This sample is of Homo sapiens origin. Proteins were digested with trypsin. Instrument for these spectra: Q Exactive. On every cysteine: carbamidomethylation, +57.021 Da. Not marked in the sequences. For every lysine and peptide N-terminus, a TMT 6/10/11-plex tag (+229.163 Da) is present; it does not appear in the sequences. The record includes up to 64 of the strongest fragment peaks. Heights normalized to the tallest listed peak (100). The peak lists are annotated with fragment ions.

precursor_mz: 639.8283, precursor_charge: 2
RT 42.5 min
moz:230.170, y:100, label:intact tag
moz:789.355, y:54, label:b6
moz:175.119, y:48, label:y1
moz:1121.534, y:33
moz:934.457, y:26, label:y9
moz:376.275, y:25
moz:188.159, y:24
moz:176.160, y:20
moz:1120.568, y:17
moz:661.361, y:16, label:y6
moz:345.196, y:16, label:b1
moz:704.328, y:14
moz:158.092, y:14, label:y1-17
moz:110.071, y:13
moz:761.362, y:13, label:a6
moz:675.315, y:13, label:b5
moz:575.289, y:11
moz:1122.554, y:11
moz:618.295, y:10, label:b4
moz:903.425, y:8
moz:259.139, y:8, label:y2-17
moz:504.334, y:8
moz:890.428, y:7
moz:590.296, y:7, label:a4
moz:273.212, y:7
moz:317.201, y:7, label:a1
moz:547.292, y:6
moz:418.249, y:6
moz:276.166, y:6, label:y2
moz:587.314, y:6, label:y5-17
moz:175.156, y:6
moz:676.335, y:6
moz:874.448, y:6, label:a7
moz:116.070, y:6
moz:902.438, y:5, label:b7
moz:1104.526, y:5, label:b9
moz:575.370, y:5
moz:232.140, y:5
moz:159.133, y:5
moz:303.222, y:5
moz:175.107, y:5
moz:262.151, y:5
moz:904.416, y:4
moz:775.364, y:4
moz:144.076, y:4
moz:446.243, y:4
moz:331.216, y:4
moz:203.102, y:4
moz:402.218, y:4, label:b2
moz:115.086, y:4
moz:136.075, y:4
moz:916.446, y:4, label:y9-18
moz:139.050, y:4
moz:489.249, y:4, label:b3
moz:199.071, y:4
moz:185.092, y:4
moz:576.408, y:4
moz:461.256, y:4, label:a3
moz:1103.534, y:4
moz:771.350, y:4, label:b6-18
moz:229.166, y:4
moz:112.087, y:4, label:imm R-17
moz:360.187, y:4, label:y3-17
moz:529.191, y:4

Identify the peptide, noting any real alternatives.
N(deam)GSEGNITTR
Estimated confidence: firm, 99%
Not ruled out: none

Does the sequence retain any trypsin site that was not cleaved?
None were missed.

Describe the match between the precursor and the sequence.
theoretical_mz=639.8280; error=+0.5 ppm.

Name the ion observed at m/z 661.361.
m/z 661.361 corresponds to y6, i.e. the last 6 residues (GNITTR), charge 1+.